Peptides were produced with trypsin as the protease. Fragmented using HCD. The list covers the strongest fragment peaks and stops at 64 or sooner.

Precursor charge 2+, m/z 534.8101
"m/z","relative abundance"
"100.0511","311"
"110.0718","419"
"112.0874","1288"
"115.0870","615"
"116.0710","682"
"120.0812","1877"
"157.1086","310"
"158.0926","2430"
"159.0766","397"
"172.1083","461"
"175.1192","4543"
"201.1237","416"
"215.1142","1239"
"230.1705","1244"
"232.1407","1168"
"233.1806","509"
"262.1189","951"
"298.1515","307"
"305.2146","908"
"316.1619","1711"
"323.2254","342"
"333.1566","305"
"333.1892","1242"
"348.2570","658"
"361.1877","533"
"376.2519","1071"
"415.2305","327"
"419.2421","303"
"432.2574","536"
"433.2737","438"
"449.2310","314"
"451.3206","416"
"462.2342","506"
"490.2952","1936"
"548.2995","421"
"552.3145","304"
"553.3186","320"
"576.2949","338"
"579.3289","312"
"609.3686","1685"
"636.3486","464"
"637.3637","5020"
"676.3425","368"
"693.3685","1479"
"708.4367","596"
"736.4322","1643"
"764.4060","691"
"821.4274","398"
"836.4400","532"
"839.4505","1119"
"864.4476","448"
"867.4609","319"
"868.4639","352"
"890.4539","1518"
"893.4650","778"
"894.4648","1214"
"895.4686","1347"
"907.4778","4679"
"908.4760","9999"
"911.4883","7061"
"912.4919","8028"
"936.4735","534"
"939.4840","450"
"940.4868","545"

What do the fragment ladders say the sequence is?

The precursor m/z of 534.8101 at charge 2+ translates to a neutral mass of 1067.606 Da.

The y ladder begins at 19.018 (water plus a proton) and is read from the C-terminus:
y1 175.1192: +156.1014 = R
y2 232.1407: +57.0215 = G
y3 333.1892: +101.0485 = T
y4 432.2574: +99.0682 = V
y5 579.3289: +147.0715 = F
y6 636.3486: +57.0197 = G
y7 693.3685: +57.0199 = G
From the last y ion to the intact peptide (MH+): 375.24 = A with the terminal +304.21

Stepping through the b ions from the N-terminus, beginning from a proton (1.007):
b1 376.2519: +375.2446 = A with the terminal +304.21
b2 433.2737: +57.0218 = G
b3 490.2952: +57.0215 = G
b4 637.3637: +147.0685 = F
b5 736.4322: +99.0685 = V
How far from the last b ion to MH+ minus water? 314.17 = residues not identified by this step

Peptide: (+304.21)-AGGFVTGR | calculated mass: 1067.605 Da.

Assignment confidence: near certain, 99%
Peak labels: 112.0874 is Imm-R-NH3, 120.0812 is Imm-F, 157.1086 is y1-H2O, 158.0926 is y1-NH3, 175.1192 is y1, 215.1142 is y2-NH3, 232.1407 is y2, 262.1189 is internal GGF, 305.2146 is cleaved tag, 316.1619 is y3-NH3, 333.1892 is y3, 348.2570 is a1, 361.1877 is internal GGFV, 376.2519 is b1, 415.2305 is y4-NH3, 432.2574 is y4, 433.2737 is b2, 490.2952 is b3, 579.3289 is y5, 609.3686 is a4, 636.3486 is y6, 637.3637 is b4, 676.3425 is y7-NH3, 693.3685 is y7, 708.4367 is a5, 736.4322 is b5